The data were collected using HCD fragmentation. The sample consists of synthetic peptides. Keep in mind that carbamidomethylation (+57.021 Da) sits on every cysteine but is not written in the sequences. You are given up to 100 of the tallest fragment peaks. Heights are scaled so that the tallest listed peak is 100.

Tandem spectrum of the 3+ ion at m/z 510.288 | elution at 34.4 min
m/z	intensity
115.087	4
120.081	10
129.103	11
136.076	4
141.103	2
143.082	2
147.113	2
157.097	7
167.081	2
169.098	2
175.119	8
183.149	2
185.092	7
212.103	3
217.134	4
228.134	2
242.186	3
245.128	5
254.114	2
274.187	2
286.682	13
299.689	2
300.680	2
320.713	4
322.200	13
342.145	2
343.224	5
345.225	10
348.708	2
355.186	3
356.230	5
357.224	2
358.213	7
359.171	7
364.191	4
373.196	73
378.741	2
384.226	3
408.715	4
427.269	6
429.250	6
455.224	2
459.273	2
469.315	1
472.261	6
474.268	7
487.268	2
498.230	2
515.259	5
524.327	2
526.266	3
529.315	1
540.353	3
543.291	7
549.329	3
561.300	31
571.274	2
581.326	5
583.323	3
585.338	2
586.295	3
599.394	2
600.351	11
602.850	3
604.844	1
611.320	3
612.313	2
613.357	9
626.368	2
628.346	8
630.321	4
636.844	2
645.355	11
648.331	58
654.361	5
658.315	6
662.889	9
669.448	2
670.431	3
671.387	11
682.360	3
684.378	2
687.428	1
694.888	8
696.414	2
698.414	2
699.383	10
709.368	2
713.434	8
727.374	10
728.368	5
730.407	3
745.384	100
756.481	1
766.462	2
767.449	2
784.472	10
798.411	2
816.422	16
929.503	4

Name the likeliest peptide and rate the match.
IKNPFLAPSSEAVR
Posterior probability: 0.99

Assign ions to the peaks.
  175.119 y1
  274.187 y2
  345.225 y3
  474.268 y4
  561.300 y5
  648.331 y6
  745.384 y7
  373.196 y7^2
  816.422 y8
  408.715 y8^2
  929.503 y9
  242.186 b2
  356.230 b3
  600.351 b5
  300.680 b5^2
  713.434 b6
  357.224 b6^2
  784.472 b7
  543.291 y5-H2O
  630.321 y6-H2O
  727.374 y7-H2O
  364.191 y7-H2O^2
  798.411 y8-H2O
  699.383 y13-H2O^2
  583.323 b5-NH3
  696.414 b6-NH3
  348.708 b6-NH3^2
  766.462 b7-H2O
  767.449 b7-NH3
  384.226 b7-NH3^2
  756.481 a7
  141.103 int AP-CO
  157.097 int PS-CO
  167.081 int PS-H2O
  169.098 int AP
  185.092 int PS
  212.103 int NP
  217.134 int PF-CO
  245.128 int PF
  358.213 int PFL
  359.171 int NPF
  429.250 int PFLA
  487.268 int KNPF
  571.274 int PSSEAV
  120.081 imm(F)

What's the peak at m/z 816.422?
At m/z 816.422: y8, corresponding to the last 8 residues (APSSEAVR), charge 1+.

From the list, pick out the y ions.
y1, y2, y3, y4, y5, y6, y7, y8 and y9.